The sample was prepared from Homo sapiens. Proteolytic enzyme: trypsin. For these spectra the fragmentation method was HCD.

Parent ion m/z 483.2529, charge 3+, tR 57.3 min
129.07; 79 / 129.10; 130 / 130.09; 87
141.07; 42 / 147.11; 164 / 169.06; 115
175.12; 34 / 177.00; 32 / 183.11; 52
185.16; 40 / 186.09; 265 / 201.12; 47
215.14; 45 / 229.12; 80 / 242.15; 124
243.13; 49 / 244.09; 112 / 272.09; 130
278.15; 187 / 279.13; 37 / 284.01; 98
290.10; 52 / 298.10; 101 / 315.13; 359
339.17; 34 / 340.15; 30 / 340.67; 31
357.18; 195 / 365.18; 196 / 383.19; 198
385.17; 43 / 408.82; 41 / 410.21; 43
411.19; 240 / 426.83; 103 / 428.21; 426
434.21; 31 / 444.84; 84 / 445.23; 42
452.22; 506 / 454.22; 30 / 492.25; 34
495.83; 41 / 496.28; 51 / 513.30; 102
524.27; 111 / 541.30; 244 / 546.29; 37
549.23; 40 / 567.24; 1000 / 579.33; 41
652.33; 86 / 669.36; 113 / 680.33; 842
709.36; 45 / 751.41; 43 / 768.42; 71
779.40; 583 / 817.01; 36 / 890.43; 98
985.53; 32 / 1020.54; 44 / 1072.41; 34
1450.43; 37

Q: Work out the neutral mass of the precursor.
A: That works out to 1446.737 Da: (m/z − 1.00728) × 3.

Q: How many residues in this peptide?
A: It contains 13 residues.

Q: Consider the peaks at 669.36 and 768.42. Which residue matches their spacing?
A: A difference of 99.06 is observed; it matches valine (V), residue mass 99.07.

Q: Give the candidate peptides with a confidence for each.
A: ANELLQVIDSSMK - 99%

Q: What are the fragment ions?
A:
ion	m/z
y5	567.24
y6	680.33
y7	779.40
y4	452.22
b4	428.21
b3	315.13
b2	186.09
b5	541.30
b4-NH3	411.19
y3	365.18
internal NEL	357.18
y2	278.15
y1	147.11
y1-H2O	129.10
internal DSS-H2O	272.09
internal LQ	242.15
b2-NH3	169.06
b6	669.36
internal NE	244.09
b5-NH3	524.27
a5	513.30
b3-NH3	298.10
y8-NH3	890.43
y1-NH3	130.09
b6-NH3	652.33
internal ID	229.12
b7	768.42
internal DSS	290.10
internal EL	243.13
internal ID-CO	201.12
internal EL-CO	215.14
y9	1020.54
b4-H2O	410.21
y8-H2O 2+	445.23
y5-H2O	549.23
internal NEL-H2O	339.17
y4-H2O	434.21
y6 2+	340.67

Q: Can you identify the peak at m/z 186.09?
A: The ion b2 accounts for m/z 186.09: the first 2 residues (AN), charge 1+.

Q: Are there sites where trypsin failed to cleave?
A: Count: 0.

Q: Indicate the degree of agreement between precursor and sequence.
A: The computed m/z is 483.2536; the error is therefore -1.4 ppm.